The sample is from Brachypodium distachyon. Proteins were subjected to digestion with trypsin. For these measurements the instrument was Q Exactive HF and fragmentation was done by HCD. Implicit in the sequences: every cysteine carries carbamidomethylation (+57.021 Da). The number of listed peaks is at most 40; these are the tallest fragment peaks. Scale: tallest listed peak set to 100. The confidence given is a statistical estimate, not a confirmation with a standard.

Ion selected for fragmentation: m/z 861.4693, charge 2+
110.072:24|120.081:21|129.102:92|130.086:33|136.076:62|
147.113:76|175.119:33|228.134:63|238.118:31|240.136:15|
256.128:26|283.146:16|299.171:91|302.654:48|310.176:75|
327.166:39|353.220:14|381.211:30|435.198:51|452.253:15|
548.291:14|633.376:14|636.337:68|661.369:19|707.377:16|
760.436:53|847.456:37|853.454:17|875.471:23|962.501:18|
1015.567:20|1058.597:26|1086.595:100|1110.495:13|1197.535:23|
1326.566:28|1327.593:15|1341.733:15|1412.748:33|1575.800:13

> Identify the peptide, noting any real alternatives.
RYDILVSPAAPSAAYK (very high)

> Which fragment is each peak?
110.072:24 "?"|120.081:21 "?"|129.102:92 "y1-H2O+"|130.086:33 "y1-NH3+"|136.076:62 "Imm-Y"|
147.113:76 "y1+"|175.119:33 "?"|228.134:63 "?"|238.118:31 "int. SPA-H2O"|240.136:15 "int. PAA"|
256.128:26 "int. SPA"|283.146:16 "?"|299.171:91 "?"|302.654:48 "?"|310.176:75 "y2+"|
327.166:39 "int. SPAA"|353.220:14 "?"|381.211:30 "y3+"|435.198:51 "b3+"|452.253:15 "y4+"|
548.291:14 "b4+"|633.376:14 "a5+"|636.337:68 "y6+"|661.369:19 "b5+"|707.377:16 "y7+"|
760.436:53 "b6+"|847.456:37 "b7+"|853.454:17 "?"|875.471:23 "y9+"|962.501:18 "y10+"|
1015.567:20 "b9+"|1058.597:26 "a10+"|1086.595:100 "b10+"|1110.495:13 "?"|1197.535:23 "?"|
1326.566:28 "?"|1327.593:15 "?"|1341.733:15 "b13+"|1412.748:33 "b14+"|1575.800:13 "b15+"